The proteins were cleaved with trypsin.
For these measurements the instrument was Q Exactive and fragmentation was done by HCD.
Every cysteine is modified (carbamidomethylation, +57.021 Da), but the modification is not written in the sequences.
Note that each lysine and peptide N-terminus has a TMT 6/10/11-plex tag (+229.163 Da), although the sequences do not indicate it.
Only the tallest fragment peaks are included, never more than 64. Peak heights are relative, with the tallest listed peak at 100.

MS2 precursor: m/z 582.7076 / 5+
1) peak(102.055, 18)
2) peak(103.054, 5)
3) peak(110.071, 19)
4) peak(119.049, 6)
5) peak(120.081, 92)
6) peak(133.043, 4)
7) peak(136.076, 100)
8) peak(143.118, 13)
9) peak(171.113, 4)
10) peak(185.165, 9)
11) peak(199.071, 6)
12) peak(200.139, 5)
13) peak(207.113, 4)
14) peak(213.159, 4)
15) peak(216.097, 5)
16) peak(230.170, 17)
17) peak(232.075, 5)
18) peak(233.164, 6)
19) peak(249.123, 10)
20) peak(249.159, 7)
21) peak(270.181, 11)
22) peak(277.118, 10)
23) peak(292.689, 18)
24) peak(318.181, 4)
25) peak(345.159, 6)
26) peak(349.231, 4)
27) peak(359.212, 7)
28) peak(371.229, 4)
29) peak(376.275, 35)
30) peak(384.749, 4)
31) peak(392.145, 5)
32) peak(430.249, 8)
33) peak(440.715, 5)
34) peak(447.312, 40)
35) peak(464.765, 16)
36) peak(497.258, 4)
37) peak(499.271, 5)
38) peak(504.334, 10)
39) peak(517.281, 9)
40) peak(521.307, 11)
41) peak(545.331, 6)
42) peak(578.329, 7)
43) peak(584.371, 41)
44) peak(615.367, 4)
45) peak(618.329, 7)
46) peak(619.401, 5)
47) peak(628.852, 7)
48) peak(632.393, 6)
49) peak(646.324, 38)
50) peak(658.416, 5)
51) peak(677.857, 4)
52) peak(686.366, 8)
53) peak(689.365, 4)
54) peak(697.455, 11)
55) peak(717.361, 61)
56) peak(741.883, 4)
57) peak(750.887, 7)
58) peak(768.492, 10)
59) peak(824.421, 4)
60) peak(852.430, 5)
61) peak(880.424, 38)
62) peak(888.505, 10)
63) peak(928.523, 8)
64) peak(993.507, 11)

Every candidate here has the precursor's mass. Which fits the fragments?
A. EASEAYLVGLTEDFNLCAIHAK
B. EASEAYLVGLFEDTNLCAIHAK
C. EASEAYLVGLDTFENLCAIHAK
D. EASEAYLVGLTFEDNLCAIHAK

B; EASEAYLVGLFEDTNLCAIHAK. Matched b and y ions by option: 20 for A, 23 for B, 20 for C and 20 for D.

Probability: 99%
Interpreted peaks:
mz,ion
102.055,immonium E
110.071,immonium H
120.081,immonium F
133.043,immonium C(cam)
136.076,immonium Y
143.118,GL-CO internal
171.113,GL internal
185.165,LV-CO internal
213.159,LV internal
216.097,TN internal
230.170,intact tag
232.075,CA internal
249.123,FE-CO internal
270.181,LVG internal
277.118,FE internal
292.689,y3++
318.181,GLF internal
345.159,LCA internal
349.231,y4++
359.212,b1
376.275,y1
384.749,y5++
392.145,FED internal
430.249,b2
447.312,y2
464.765,y6++
499.271,b3-H2O
517.281,b3
521.307,y7++
578.329,y8++
584.371,y3
618.329,a4
628.852,y9++
646.324,b4
677.857,y10-NH3++
686.366,y10++
689.365,a5
697.455,y4
717.361,b5
741.883,y11-H2O++
750.887,y11++
768.492,y5
824.421,y12++
852.430,a6
880.424,b6
928.523,y6
993.507,b7